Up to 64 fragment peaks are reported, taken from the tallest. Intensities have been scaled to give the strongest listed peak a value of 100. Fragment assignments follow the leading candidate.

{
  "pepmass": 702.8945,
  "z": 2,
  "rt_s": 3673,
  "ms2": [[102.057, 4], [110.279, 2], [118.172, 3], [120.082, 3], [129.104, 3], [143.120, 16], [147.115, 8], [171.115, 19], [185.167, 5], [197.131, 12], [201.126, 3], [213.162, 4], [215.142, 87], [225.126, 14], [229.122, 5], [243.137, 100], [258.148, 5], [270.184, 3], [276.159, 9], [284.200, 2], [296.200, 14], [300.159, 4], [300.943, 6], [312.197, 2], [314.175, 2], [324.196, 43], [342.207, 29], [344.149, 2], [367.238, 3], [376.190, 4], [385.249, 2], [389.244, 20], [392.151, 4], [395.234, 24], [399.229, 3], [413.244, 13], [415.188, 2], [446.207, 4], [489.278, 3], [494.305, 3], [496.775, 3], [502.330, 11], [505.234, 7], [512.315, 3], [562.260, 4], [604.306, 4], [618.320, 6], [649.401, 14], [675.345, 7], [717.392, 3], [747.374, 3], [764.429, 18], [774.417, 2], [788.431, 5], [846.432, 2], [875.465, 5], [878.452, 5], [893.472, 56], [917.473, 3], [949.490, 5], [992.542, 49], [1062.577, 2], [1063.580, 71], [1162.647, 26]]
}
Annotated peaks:
| m/z | ion |
|---|---|
| 102.057 | a_1 |
| 120.082 | Imm-F |
| 129.104 | y_1-H2O |
| 143.120 | int(VA-CO) |
| 147.115 | y_1 |
| 171.115 | int(VA) |
| 185.167 | int(LV-CO) |
| 201.126 | int(VE-CO) |
| 213.162 | int(LV) |
| 215.142 | a_2 |
| 225.126 | b_2-H2O |
| 229.122 | int(VE) |
| 243.137 | b_2 |
| 258.148 | y_2-H2O |
| 270.184 | int(VAV) |
| 276.159 | y_2 |
| 284.200 | int(LVA) |
| 300.159 | int(AVE) |
| 324.196 | b_3-H2O |
| 342.207 | b_3 |
| 344.149 | int(VED) |
| 376.190 | int(DFL) |
| 385.249 | a_4 |
| 389.244 | y_3 |
| 392.151 | int(EDF) |
| 395.234 | b_4-H2O |
| 399.229 | int(VAVE) |
| 413.244 | b_4 |
| 415.188 | int(AVED) |
| 489.278 | int(DFLL) |
| 494.305 | b_5-H2O |
| 496.775 | y_8^2+ |
| 502.330 | y_4 |
| 505.234 | int(EDFL) |
| 512.315 | b_5 |
| 649.401 | y_5 |
| 764.429 | y_6 |
| 875.465 | y_7-H2O |
| 893.472 | y_7 |
| 992.542 | y_8 |
| 1063.580 | y_9 |
| 1162.647 | y_10 |
Sequence: ELVAVEDFLLEK - firm
Modifications: none; Matched intensity: 88%; Backbone bonds with an ion: 10 of 11; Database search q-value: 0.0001; Observed mass: 1403.774 Da; Order not shown by the fragments: E1-L2

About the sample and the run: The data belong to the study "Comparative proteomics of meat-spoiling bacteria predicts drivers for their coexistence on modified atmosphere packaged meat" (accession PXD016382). Sample details: material: bacterial cells; medium: meat simulation medium; time: exponential growth phase. Proteolysis: trypsin. Fragment spectra were generated by HCD and measured on Q Exactive HF-X.